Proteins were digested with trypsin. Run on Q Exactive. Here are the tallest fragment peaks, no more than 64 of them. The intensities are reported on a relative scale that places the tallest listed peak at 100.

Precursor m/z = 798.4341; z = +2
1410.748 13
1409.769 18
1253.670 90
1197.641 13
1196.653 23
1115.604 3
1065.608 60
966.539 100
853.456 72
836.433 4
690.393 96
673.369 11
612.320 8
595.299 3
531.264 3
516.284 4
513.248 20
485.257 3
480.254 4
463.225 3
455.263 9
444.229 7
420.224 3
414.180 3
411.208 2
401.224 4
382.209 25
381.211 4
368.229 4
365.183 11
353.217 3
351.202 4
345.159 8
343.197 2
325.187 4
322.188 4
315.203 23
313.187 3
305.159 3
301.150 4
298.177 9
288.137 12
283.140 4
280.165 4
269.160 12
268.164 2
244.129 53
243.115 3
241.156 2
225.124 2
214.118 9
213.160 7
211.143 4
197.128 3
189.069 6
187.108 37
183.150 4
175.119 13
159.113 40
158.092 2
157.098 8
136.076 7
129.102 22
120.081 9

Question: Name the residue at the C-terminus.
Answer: Arginine [R].

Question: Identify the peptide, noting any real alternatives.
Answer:
  GVGVAM(+15.99)VLYPLSAFR (confidence 99%)

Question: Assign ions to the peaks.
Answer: Imm-F at 120.081; a2 at 129.102; Imm-Y at 136.076; b2 at 157.098; y1-NH3 at 158.092; y1 at 175.119; int. PL-CO at 183.150; int. PL at 211.143; int. VL at 213.160; b3 at 214.118; int. PLS-H2O at 280.165; int. PLS at 298.177; y2-NH3 at 305.159; b4 at 313.187; y2 at 322.188; y4-NH3 at 463.225; y4 at 480.254; b6-H2O at 513.248; int. PLSAF at 516.284; b6 at 531.264; b7-H2O at 612.320; y6-NH3 at 673.369; y6 at 690.393; y7-NH3 at 836.433; y7 at 853.456; y8 at 966.539; y9 at 1065.608

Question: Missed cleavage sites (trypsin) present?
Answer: No missed cleavages.